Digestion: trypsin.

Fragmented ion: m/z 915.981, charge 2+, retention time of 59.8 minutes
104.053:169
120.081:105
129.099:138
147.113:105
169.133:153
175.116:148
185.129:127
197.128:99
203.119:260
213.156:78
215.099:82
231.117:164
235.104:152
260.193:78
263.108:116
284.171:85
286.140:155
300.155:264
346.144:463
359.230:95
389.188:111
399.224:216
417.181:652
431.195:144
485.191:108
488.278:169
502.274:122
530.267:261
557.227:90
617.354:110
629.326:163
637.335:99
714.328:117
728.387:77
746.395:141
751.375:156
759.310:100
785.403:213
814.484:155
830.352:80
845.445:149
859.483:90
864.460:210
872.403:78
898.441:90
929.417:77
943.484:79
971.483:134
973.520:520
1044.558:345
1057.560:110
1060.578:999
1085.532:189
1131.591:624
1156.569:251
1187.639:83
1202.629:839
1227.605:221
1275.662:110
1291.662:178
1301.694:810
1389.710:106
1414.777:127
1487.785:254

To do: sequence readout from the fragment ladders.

The neutral mass calculated from the precursor m/z 915.981 and charge 2+ is 1829.947 Da.

From the C-terminus, the y series, with water plus one proton (19.018) as its origin:
y1 147.113: +128.095 = K
y2 260.193: +113.080 = L/I
y ion 617.354: +357.161 = an unassigned stretch
y ion 746.395: +129.041 = E
y ion 859.483: +113.088 = L/I
y ion 973.520: +114.037 = possibly N, or G + G
y ion 1044.558: +71.038 = A
y ion 1131.591: +87.033 = S
y ion 1202.629: +71.038 = A
y ion 1301.694: +99.065 = V
y ion 1414.777: +113.083 = L/I
Between the last y ion and the whole peptide (MH+): 416.18 = an unassigned stretch

Beginning at a proton (1.007), read the b ions from the N-terminus:
b2 231.117: +230.110 = a gap that fits E + T, or M + V (order open)
b3 346.144: +115.027 = D
b4 417.181: +71.037 = A
b5 530.267: +113.086 = L/I
b6 629.326: +99.059 = V

So far the sequence reads [gap 230.110]DALVASA[gap 114.037]LE[gap 357.161]LK, with masses in place of the unread parts. I and L are not distinguished.

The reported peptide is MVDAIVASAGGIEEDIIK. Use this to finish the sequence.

MV accounts for the 230.110 gap (calc. 230.109).
GG accounts for the 114.037 gap (calc. 114.043).
EDI accounts for the 357.161 gap (calc. 357.154).
Whole peptide: calculated 1829.944 Da, measured 1829.947.

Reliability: 99%
Peaks accounted for: y12 = 1202.629; y13 = 1301.694; b4 = 417.181; y11 = 1131.591; y9 = 973.520; b3 = 346.144; y10 = 1044.558; internal DAI = 300.155; b5 = 530.267; a2 = 203.119; internal VDAI = 399.224; imm(M) = 104.053; b2 = 231.117; b6 = 629.326; internal VDA = 286.140; y6 = 746.395; y14 = 1414.777; internal AI = 185.129; a5 = 502.274; a4 = 389.188; y5 = 617.354; y1 = 147.113; y7 = 859.483; y2 = 260.193; y6-H2O = 728.387